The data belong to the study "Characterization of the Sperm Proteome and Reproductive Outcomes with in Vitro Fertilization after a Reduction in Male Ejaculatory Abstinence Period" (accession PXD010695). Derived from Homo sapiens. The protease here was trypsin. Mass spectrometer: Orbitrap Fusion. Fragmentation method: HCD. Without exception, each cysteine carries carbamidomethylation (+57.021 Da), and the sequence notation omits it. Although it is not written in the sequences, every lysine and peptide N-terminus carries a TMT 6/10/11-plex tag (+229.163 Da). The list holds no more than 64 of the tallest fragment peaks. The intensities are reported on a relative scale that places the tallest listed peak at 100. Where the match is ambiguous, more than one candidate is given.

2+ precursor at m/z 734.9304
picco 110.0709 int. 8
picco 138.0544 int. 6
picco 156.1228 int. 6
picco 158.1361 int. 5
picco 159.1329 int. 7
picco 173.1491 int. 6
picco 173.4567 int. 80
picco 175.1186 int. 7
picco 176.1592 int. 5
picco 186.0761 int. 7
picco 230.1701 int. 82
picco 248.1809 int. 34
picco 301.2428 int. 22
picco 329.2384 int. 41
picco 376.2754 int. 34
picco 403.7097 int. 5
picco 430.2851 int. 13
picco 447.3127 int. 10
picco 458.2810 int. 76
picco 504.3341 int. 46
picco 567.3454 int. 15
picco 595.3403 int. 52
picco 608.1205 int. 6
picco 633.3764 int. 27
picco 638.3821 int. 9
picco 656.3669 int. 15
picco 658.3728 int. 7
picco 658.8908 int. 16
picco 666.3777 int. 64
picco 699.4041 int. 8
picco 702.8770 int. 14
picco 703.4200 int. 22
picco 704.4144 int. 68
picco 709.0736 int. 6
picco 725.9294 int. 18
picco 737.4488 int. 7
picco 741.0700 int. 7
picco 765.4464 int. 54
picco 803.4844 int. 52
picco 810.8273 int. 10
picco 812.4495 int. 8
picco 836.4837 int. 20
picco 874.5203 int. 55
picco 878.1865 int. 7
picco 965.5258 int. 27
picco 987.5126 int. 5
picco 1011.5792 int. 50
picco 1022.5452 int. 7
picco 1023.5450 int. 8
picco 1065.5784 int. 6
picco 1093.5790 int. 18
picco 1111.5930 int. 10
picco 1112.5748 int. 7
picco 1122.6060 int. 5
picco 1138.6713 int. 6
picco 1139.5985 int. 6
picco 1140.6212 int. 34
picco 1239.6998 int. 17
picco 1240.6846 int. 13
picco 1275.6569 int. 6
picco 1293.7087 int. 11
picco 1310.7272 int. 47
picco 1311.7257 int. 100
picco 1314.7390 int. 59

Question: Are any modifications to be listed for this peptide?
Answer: No modification to report.

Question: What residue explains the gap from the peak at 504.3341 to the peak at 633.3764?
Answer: The spacing of 129.0423 matches glutamate (E), whose residue mass is 129.0426.

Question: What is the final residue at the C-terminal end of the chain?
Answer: Lysine [K].

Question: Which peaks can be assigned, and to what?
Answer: 376.2754 [y1 +K], 447.3127 [y2 +A], 504.3341 [y3 +G], 633.3764 [y4 +E], 704.4144 [y5 +A], 803.4844 [y6 +V], 874.5203 [y7 +A], 1011.5792 [y8 +H], 1140.6212 [y9 +E], 329.2384 [b1 +V], 458.2810 [b2 +E], 595.3403 [b3 +H], 666.3777 [b4 +A], 765.4464 [b5 +V], 836.4837 [b6 +A], 965.5258 [b7 +E], 1022.5452 [b8 +G], 1093.5790 [b9 +A], 1122.6060 [y9-18], 301.2428 [a1], 430.2851 [a2], 567.3454 [a3], 638.3821 [a4], 737.4488 [a5], 725.9294 [prec-18^2], 110.0709 [imm H], 230.1701 [tag ion], 1023.5450 [b8 13C]

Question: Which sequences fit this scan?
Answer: VEHAVAEGAK
Chance of being right: 0.99

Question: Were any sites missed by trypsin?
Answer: Zero missed sites.

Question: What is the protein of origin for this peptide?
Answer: Serine/threonine-protein kinase N1 (PKN1, Q16512), residues 224 to 233.

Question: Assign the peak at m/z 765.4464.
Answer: That peak, m/z 765.4464, is b5: the first 5 residues (VEHAV), charge 1+.